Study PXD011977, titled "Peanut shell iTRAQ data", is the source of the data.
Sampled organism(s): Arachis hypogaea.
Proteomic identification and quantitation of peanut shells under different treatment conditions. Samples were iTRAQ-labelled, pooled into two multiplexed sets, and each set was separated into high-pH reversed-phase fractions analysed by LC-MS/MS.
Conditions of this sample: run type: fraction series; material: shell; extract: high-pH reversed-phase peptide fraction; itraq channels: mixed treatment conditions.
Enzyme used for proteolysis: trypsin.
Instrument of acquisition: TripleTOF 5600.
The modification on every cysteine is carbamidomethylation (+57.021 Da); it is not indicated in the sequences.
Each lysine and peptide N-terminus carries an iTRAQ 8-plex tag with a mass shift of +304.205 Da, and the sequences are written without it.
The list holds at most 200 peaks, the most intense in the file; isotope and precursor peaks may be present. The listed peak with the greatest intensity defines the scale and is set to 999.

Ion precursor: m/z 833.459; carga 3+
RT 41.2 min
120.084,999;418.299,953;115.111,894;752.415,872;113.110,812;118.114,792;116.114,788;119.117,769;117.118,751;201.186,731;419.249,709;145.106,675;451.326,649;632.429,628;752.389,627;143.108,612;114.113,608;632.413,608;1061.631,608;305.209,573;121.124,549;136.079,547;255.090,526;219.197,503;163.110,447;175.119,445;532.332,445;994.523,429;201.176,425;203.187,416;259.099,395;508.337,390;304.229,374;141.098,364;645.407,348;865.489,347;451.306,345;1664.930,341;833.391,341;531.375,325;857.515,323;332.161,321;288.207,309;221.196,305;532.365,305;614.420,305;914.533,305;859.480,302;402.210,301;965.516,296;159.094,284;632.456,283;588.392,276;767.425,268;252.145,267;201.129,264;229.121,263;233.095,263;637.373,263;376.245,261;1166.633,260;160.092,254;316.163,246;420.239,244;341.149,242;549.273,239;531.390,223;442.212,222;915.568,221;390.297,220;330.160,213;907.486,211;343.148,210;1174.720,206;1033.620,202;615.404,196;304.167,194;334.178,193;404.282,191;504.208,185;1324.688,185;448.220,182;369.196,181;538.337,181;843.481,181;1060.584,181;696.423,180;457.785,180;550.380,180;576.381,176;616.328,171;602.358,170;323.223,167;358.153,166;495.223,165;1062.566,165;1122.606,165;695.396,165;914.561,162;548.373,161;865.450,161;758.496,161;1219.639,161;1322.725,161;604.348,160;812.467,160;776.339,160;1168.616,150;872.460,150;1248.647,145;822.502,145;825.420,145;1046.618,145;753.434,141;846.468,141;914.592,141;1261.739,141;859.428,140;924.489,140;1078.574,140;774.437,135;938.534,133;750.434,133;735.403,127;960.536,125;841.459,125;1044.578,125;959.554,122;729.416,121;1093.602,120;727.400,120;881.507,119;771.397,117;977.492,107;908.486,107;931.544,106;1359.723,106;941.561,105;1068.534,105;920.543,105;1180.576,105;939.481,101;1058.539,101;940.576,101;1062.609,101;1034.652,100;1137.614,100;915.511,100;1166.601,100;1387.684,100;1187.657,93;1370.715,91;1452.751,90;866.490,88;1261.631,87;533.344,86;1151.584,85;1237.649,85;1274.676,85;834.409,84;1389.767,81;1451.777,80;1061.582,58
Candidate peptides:
  ILTPQGFISGSVEIN[Deamidated]EGK, 0.99
Modifications: deamidation on N15
Elemental formula: C98[13C]14H184N26[15N]2O35
Theoretical neutral mass: 2497.3889 Da
Matched intensity: 29%
Bonds covered: 14 of 17
Neutral mass: 2497.355 Da
Identified fragments:
113.11 → reporter ion
114.11 → reporter ion
115.11 → reporter ion
116.11 → reporter ion
117.12 → reporter ion
118.11 → reporter ion
119.12 → reporter ion
390.30 → a1
418.30 → b1
451.33 → y1
508.34 → y2
531.38 → b2
614.42 → b3-H2O
632.43 → b3
637.37 → y3
752.42 → y4
865.49 → y5
866.49 → y5 13C
914.56 → b6
977.49 → y6-NH3
994.52 → y6
1061.63 → b7
1093.60 → y7
1174.72 → b8
1219.64 → y9-H2O
1237.65 → y9
1261.74 → b9
1324.69 → y10